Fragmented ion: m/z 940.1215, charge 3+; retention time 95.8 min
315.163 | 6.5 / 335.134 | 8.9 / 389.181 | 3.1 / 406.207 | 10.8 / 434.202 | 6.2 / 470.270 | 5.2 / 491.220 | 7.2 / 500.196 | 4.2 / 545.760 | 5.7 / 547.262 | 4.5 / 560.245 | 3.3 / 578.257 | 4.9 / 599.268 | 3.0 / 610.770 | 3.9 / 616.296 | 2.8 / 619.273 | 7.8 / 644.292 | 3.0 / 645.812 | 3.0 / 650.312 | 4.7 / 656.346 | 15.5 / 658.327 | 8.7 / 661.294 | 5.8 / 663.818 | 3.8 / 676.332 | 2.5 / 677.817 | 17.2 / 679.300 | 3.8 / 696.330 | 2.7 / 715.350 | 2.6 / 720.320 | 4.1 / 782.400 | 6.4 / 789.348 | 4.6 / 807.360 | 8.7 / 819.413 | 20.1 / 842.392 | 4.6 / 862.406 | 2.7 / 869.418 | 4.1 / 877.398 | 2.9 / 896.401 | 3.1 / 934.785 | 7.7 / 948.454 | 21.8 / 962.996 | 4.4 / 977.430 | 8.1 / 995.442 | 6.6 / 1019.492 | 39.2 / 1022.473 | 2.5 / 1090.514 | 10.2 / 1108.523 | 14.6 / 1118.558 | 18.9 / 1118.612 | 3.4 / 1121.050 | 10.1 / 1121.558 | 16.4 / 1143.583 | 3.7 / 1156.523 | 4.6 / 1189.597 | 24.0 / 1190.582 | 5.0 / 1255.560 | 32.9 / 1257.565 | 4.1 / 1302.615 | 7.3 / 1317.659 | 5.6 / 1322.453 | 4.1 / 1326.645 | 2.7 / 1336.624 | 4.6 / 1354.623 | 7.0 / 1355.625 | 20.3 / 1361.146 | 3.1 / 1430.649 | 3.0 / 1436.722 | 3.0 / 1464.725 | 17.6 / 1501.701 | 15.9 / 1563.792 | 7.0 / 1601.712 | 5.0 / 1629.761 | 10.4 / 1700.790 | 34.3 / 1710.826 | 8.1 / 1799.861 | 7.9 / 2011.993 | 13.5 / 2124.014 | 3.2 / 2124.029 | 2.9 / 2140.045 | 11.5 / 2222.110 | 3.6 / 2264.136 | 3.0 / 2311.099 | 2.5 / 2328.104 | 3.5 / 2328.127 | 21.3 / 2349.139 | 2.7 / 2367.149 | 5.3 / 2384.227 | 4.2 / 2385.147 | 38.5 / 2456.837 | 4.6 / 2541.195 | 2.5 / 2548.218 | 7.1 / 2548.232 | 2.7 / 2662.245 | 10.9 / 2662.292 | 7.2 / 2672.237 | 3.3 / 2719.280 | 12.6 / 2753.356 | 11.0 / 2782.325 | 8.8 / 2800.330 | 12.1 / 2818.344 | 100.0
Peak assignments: 470.270: y4+; 656.346: y5+ +W; 819.413: y6+ +Y; 948.454: y7+ +E; 1019.492: y8+ +A; 1118.558: y9+ +V; 1189.597: y10+ +A; 1317.659: y11+ +Q; 1464.725: y12+ +F; 1563.792: y13+ +V; 782.400: y13++; 1710.826: y14+ +M(+15.99); 2011.993: y17+ +STI; 2140.045: y18+ +Q; 1121.050: y19++ +T; 2328.127: y20+ +S; 2385.147: y21+ +G; 2548.218: y22+ +Y; 2662.245: y24+ +GG; 2719.280: y25+ +G; 434.202: b5+; 491.220: b6+ +G; 578.257: b7+ +S; 679.300: b8+ +T; 807.360: b9+ +Q; 995.442: b11+ +ST; 1108.523: b12+ +I; 1255.560: b13+ +M(+15.99); 1354.623: b14+ +V; 1501.701: b15+ +F; 1629.761: b16+ +Q; 1700.790: b17+ +A; 1799.861: b18+ +V; 2672.237: b25+; 1336.624: b25++; 2264.136: y20-CH4SO+; 2311.099: y20-NH3+; 2367.149: y21-H2O+; 560.245: b7-H2O+; 661.294: b8-H2O+; 789.348: b9-H2O+; 977.430: b11-H2O+; 1090.514: b12-H2O+; 406.207: a5+; 2818.344: prec+; 335.134: int GGGY; 1121.558: y19++ M+1
Candidate: VGGGYGSTQSTIM(+15.99)VFQAVAEYWSHVK, almost certain
Formula: C127H188N32O39S
Calculated mass: 2817.3432 Da
Error: -0.2 ppm
Bonds covered: 21 of 25
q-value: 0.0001

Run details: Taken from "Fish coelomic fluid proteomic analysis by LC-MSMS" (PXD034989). The peptides come from proteins digested with trypsin. Mass spectrometer used: timsTOF Pro.